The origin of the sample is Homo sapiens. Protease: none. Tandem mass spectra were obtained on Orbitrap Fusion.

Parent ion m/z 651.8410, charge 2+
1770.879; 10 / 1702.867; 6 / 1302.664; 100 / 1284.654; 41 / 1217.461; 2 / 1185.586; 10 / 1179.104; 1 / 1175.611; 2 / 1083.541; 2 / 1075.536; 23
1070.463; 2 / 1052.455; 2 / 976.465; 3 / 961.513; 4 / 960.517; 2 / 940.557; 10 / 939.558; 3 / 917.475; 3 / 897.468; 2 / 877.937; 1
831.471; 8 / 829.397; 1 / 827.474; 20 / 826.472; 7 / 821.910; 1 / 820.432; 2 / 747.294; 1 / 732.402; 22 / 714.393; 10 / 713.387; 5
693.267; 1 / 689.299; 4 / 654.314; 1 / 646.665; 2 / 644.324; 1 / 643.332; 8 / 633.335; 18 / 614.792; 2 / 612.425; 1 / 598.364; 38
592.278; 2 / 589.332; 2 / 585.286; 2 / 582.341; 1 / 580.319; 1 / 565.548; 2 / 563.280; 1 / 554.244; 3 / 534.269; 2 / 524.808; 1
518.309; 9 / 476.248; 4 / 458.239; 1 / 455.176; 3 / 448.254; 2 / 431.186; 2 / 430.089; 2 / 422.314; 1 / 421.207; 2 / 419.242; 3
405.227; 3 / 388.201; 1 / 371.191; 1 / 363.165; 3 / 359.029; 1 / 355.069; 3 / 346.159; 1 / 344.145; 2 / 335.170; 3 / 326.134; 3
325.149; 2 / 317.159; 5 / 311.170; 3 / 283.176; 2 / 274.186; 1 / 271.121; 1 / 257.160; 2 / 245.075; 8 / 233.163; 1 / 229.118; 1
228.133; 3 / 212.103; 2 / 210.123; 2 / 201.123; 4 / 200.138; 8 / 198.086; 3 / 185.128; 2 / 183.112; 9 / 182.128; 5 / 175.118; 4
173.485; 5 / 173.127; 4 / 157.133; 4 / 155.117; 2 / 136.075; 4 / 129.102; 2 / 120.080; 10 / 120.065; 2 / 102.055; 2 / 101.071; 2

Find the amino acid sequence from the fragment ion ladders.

In neutral form, the 2+ precursor at m/z 651.8410 has a mass of 1301.667 Da.

y series (read from the C-terminus; start 19.018, water plus a proton):
y2 274.186: +255.168 = a gap, perhaps R + V
y3 405.227: +131.041 = M
y4 518.309: +113.082 = L/I
y5 633.335: +115.026 = D
y6 732.402: +99.067 = V
y7 831.471: +99.069 = V
y8 960.517: +129.046 = E
y9 1075.536: +115.019 = D
From the final y ion to the full peptide (MH+): 227.14 = a gap, perhaps A + R, or L/I + N, or Q + V

Reading from the N-terminal end, the b series starts at a proton (1.007):
b2 228.133: +227.126 = a gap, perhaps A + R, or L/I + N, or Q + V
b? 1185.586: +957.453 = a stretch of undetermined residues
Interval from the last b ion to the full peptide (MH+ less H2O): 99.08 = V

Across the two ladders, b 1185.586 to the complement of y 274.186: 156.09 = R

The steps fix [227.126]DEVVDLMRV, where a mass stands for residues that they leave open. I and L are not distinguished.

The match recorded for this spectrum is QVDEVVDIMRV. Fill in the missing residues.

The gap of 227.126 is QV, calculated 227.127.
Peptide mass: 1301.665 Da (calculated).

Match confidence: confident
Peak assignments: 274.19 (y2+), 405.23 (y3+), 518.31 (y4+), 633.34 (y5+), 732.40 (y6+), 831.47 (y7+), 960.52 (y8+), 1075.54 (y9+), 228.13 (b2+), 1185.59 (b10+), 257.16 (y2-NH3+), 388.20 (y3-NH3+), 714.39 (y6-H2O+), 210.12 (b2-H2O+), 325.15 (b3-H2O+), 326.13 (b3-NH3+), 455.18 (b4-NH3+), 554.24 (b5-NH3+), 101.07 (a1+), 200.14 (a2+), 1302.66 (prec+), 344.15 (int. VDE), 102.06 (Imm-E)